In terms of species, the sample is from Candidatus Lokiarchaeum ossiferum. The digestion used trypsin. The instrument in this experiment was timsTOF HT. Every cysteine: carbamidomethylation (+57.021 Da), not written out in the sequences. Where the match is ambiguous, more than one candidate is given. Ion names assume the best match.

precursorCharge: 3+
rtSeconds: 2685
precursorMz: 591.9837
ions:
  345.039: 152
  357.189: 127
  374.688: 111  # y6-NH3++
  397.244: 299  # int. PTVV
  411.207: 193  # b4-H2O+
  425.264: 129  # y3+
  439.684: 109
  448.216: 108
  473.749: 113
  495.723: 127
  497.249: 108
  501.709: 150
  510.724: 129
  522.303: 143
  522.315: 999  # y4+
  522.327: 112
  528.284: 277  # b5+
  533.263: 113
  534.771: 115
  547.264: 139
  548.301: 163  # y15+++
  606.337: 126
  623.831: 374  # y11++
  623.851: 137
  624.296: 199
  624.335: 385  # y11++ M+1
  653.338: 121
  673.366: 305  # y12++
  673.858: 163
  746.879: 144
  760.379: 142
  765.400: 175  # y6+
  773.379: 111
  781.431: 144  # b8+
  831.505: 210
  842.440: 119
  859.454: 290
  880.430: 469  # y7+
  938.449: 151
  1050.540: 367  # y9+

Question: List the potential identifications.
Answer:
1. MPTVVPVGIDQDPHLR (secure)